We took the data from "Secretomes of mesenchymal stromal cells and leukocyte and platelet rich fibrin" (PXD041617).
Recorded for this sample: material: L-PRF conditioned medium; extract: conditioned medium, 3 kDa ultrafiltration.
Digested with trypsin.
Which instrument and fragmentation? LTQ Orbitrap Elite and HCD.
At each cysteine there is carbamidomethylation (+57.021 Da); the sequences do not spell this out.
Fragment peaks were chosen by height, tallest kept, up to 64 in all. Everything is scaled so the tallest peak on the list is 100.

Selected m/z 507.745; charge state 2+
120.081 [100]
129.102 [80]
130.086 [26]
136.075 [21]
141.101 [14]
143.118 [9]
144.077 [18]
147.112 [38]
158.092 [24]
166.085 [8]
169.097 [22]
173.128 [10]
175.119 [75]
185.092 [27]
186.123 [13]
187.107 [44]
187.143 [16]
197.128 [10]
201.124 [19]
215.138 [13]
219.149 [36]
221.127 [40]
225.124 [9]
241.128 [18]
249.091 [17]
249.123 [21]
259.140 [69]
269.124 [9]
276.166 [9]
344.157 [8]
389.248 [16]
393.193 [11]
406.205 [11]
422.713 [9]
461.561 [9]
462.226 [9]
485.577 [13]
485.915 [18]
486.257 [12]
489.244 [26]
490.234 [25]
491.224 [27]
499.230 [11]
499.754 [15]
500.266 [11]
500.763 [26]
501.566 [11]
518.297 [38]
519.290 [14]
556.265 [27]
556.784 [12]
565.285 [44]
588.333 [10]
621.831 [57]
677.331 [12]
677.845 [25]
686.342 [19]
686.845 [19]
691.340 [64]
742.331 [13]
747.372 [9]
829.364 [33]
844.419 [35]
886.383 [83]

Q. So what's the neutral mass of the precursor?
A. Mass (neutral) 1013.475 Da, computed as (m/z − 1.00728) × 2.

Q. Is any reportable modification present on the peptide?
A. The answer is no.

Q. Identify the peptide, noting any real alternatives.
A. KGSWYSMR, near certain

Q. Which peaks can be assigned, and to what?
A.
mz,ion
136.08,immonium Y
158.09,y1-NH3
169.10,b2-NH3
175.12,y1
186.12,b2
393.19,y3
499.23,p-NH3++
742.33,y5
829.36,y6
886.38,y7

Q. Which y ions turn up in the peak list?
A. y1, y3, y5, y6 and y7.

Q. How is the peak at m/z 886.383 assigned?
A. Ion y7 is the peak at m/z 886.383: the last 7 residues (GSWYSMR), charge 1+.

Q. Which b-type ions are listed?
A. b2.